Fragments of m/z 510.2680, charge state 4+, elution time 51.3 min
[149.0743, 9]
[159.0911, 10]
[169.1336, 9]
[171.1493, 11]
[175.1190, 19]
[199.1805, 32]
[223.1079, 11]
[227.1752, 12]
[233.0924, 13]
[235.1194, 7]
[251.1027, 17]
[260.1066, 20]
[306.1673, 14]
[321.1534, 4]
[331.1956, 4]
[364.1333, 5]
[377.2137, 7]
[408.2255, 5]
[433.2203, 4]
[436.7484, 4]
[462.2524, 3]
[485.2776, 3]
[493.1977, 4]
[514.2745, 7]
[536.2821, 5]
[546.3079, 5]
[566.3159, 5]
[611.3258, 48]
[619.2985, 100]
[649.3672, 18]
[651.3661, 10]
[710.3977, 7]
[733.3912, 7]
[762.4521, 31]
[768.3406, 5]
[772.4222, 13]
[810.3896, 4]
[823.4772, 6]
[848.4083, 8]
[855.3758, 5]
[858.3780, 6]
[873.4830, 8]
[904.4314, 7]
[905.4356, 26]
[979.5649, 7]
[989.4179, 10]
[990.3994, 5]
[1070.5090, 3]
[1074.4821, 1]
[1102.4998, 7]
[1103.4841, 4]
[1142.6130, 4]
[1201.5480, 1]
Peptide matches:
1. LLMSDAQHYGVIVPHTTR [99%]
Modified residues: none
Elemental formula: C90H144N26O26S
Calculated mass: 2037.0466 Da
Cleavages seen: 8 of 17
Protein match: MAGUK p55 subfamily member 7 (Mpp7, Q8BVD5)
Residues: 388-405
Taxon: Mus musculus
Order not fixed by the main ion series: M3-Y9, G10-V11
Fragment assignments:
[149.0743, 9] = unassigned
[159.0911, 10] = unassigned
[169.1336, 9] = unassigned
[171.1493, 11] = unassigned
[175.1190, 19] = y1
[199.1805, 32] = a2
[223.1079, 11] = unassigned
[227.1752, 12] = b2
[233.0924, 13] = unassigned
[235.1194, 7] = unassigned
[251.1027, 17] = unassigned
[260.1066, 20] = unassigned
[306.1673, 14] = y5++
[321.1534, 4] = unassigned
[331.1956, 4] = unassigned
[364.1333, 5] = unassigned
[377.2137, 7] = y3
[408.2255, 5] = unassigned
[433.2203, 4] = unassigned
[436.7484, 4] = unassigned
[462.2524, 3] = unassigned
[485.2776, 3] = unassigned
[493.1977, 4] = unassigned
[514.2745, 7] = y4
[536.2821, 5] = unassigned
[546.3079, 5] = unassigned
[566.3159, 5] = unassigned
[611.3258, 48] = y5
[619.2985, 100] = unassigned
[649.3672, 18] = unassigned
[651.3661, 10] = unassigned
[710.3977, 7] = y6
[733.3912, 7] = unassigned
[762.4521, 31] = unassigned
[768.3406, 5] = unassigned
[772.4222, 13] = unassigned
[810.3896, 4] = unassigned
[823.4772, 6] = y7
[848.4083, 8] = unassigned
[855.3758, 5] = unassigned
[858.3780, 6] = unassigned
[873.4830, 8] = unassigned
[904.4314, 7] = unassigned
[905.4356, 26] = unassigned
[979.5649, 7] = y9
[989.4179, 10] = unassigned
[990.3994, 5] = unassigned
[1070.5090, 3] = unassigned
[1074.4821, 1] = unassigned
[1102.4998, 7] = unassigned
[1103.4841, 4] = unassigned
[1142.6130, 4] = unassigned
[1201.5480, 1] = unassigned

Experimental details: Organism(s): Mus musculus. Nuclear extracts from 50 million cells, sonication and Benzonase digestion, overnight GFP-trap magnetic agarose immunoprecipitation, five washes. Experimental condition: material: nuclear extract; extract: GFP-trap immunoprecipitate. Digestion protease: trypsin. Data were collected with HCD fragmentation on Q Exactive HF-X.